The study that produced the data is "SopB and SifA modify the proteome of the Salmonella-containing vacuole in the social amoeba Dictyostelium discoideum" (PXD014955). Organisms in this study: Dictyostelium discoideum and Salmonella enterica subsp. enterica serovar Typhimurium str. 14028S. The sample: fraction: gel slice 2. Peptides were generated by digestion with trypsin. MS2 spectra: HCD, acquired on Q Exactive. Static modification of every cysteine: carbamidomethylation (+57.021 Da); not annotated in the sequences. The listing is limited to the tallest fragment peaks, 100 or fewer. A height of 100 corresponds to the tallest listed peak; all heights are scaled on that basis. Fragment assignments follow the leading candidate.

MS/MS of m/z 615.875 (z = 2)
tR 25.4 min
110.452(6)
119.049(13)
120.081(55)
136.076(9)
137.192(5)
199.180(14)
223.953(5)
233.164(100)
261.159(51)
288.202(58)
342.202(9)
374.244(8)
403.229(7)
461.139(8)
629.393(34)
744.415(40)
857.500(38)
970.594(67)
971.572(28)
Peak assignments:
* 288.202 = y2 +LR
* 403.229 = y3 +D
* 629.393 = y5 +LI
* 744.415 = y6 +D
* 857.500 = y7 +L
* 970.594 = y8 +L
* 261.159 = b2 +FI
* 374.244 = b3 +L
* 233.164 = a2
* 342.202 = int. LLD
* 120.081 = Imm-F
ID: FILLDLIDLR
Match probability: 0.99
Mods: none | Cleavages seen: 6 of 9 | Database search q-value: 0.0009 | Source protein: von Willebrand factor A domain-containing protein DDB_G0286969 (DDB_G0286969, C7G046) | Position in protein: 1515-1524 | Taxon: Dictyostelium discoideum | Neutral mass: 1229.735 Da | Residues whose order the peaks leave open: F1-I2, L9-R10